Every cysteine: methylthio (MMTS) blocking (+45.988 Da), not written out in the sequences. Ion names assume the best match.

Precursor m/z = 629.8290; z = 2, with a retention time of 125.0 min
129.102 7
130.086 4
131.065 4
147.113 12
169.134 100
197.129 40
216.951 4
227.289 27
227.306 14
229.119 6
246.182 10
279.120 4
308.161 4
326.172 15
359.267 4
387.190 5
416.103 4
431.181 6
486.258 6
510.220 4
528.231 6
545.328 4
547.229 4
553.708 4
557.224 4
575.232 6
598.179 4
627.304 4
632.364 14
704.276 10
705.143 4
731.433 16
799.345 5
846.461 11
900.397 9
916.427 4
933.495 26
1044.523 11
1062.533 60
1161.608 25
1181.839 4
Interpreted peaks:
y1-18: 129.10
y1-17: 130.09
y1: 147.11
a2: 169.13
b2: 197.13
internal VE: 229.12
y2: 246.18
b3-18: 308.16
b3: 326.17
y3: 359.27
internal SGEI: 387.19
internal VESD: 431.18
b5-18: 510.22
b5: 528.23
y5: 545.33
b6: 627.30
y6: 632.36
y7: 731.43
y8: 846.46
b9: 900.40
y9: 933.50
y10-18: 1044.52
y10: 1062.53
y11: 1161.61
Top hit: PVESDVSGEIVK
Probability correct: 0.99
Other contenders: none
PTMs: none
Calculated monoisotopic mass: 1257.6452 Da
Error: -1.4 ppm
Measured neutral mass: 1257.643 Da
Specificity: one end was not made by the enzyme
Stretches of unproven order: G8-E9

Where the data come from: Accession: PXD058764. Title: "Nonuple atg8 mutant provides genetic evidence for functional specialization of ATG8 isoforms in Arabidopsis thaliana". The sample analysed here came from Arabidopsis thaliana. Recorded for this sample: strain: Col-0; material: seedlings, 7-day-old; extract: streptavidin pull-down of biotinylated proteins, on-bead trypsin digest. Cleavage enzyme: trypsin. Note that the data were acquired on Orbitrap Exploris 480 with HCD fragmentation.